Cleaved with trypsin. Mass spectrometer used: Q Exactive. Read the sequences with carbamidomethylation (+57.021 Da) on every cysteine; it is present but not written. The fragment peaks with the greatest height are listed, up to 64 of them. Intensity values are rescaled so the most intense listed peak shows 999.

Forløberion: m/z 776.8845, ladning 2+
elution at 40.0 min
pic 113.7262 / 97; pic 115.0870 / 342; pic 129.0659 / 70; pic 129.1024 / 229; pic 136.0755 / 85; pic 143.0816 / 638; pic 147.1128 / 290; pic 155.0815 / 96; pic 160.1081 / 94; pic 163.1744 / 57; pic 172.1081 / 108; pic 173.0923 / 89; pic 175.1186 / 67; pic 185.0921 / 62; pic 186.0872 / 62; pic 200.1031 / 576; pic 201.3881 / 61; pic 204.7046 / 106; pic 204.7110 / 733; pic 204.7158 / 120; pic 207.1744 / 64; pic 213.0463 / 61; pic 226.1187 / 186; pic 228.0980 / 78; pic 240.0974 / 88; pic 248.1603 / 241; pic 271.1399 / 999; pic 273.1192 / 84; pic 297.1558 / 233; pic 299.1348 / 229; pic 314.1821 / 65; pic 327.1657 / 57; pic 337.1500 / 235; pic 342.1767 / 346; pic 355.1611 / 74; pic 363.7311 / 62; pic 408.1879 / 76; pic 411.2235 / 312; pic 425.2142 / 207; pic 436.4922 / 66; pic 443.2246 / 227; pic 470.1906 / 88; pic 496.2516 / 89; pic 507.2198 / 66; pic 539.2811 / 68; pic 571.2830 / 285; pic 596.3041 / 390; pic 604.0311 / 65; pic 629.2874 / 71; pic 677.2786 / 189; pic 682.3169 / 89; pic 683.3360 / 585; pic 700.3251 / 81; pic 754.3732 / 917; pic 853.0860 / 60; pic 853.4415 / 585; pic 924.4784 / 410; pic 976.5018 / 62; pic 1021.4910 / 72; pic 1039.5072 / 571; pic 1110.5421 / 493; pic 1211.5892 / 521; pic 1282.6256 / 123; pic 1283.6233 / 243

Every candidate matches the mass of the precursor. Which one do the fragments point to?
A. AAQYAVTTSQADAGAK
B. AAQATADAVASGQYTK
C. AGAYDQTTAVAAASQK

Choice B, AAQATADAVASGQYTK.

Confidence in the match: very high
Ions assigned: 115.0870 [a2+]; 129.1024 [y1-H2O+]; 136.0755 [imm(Y)]; 143.0816 [b2+]; 147.1128 [y1+]; 155.0815 [int AT-H2O]; 172.1081 [int AQ-CO]; 173.0923 [int AT]; 186.0872 [int GQ]; 200.1031 [int AQ]; 248.1603 [y2+]; 271.1399 [b3+]; 273.1192 [int SGQ]; 314.1821 [a4+]; 342.1767 [b4+]; 411.2235 [y3+]; 425.2142 [b5-H2O+]; 443.2246 [b5+]; 496.2516 [b6-H2O+]; 539.2811 [y4+]; 596.3041 [y5+]; 629.2874 [b7+]; 682.3169 [b8-H2O+]; 683.3360 [y6+]; 700.3251 [b8+]; 754.3732 [y7+]; 853.4415 [y8+]; 924.4784 [y9+]; 1021.4910 [y10-H2O+]; 1039.5072 [y10+]; 1110.5421 [y11+]; 1211.5892 [y12+]; 1282.6256 [y13+]